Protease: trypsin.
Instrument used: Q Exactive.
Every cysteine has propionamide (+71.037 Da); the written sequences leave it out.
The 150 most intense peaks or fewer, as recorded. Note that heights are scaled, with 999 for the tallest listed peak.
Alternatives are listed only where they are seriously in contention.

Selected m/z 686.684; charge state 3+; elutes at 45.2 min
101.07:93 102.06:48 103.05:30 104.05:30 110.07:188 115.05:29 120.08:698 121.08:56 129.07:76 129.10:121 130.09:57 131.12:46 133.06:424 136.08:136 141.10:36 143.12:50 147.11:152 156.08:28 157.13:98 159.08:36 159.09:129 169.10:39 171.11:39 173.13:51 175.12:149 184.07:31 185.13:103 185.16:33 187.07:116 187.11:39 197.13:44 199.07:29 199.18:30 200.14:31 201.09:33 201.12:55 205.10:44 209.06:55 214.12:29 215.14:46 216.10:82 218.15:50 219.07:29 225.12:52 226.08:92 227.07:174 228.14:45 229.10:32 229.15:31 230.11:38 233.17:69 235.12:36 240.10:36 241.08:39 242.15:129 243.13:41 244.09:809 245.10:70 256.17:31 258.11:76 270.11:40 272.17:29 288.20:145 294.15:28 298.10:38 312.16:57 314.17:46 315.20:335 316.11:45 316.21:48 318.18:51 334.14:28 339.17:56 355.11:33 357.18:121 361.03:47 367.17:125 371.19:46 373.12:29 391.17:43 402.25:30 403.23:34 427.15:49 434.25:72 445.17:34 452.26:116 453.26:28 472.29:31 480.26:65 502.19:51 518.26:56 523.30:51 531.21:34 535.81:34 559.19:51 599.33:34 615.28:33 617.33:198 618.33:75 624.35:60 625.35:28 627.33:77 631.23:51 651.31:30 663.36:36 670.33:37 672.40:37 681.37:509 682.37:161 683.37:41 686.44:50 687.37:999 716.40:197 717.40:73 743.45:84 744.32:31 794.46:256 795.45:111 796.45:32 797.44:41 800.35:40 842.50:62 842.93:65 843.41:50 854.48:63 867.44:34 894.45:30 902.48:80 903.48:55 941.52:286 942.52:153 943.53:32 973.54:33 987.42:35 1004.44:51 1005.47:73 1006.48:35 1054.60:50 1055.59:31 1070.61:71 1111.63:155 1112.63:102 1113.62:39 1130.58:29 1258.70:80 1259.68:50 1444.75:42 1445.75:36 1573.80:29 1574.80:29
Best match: DQLQEGEFGLFLGTAHPAK 0.99
Modified residues: none; Monoisotopic mass: 2057.0218 Da; Explained intensity: 55%; Residues whose order the peaks leave open: D1-Q2, G6-E7
Assignments: immonium Q at 101.07, immonium E at 102.06, immonium H at 110.07, immonium F at 120.08, immonium F isotope at 121.08, y1-H2O at 129.10, y1-NH3 at 130.09, int(PA-CO) at 141.10, int(GL-CO) at 143.12, y1 at 147.11, int(GT) at 159.08, int(PA) at 169.10, int(GL) at 171.11, int(EG) at 187.07, y2-H2O at 200.14, y2-NH3 at 201.12, int(FG) at 205.10, a2 at 216.10, y2 at 218.15, b2-H2O at 226.08, b2-NH3 at 227.07, int(GTA) at 230.11, int(HP) at 235.12, int(QE-H2O) at 240.10, int(QL) at 242.15, b2 at 244.09, b2 isotope at 245.10, int(QE) at 258.11, int(EGE-H2O) at 298.10, y3 at 315.20, int(EGE) at 316.11, y3 isotope at 316.21, int(FGL) at 318.18, int(GEF) at 334.14, b3-H2O at 339.17, b3 at 357.18, int(GTAH) at 367.17, int(LQE) at 371.19, int(GEFG) at 391.17, y4-H2O at 434.25, y4 at 452.26, y4 isotope at 453.26, y5 at 523.30, y6 at 624.35, y7-H2O at 663.36, y7 at 681.37, y7 isotope at 682.37, y7 2nd isotope at 683.37, y8 at 794.46, y8 isotope at 795.45, y8 2nd isotope at 796.45, b7 at 800.35, y16-NH3++ at 842.93, y9 at 941.52, y9 isotope at 942.52, y9 2nd isotope at 943.53, b9 at 1004.44, y10 at 1054.60, y11 at 1111.63, y11 isotope at 1112.63, y12 at 1258.70, y14 at 1444.75, y14 isotope at 1445.75, y15 at 1573.80, y15 isotope at 1574.80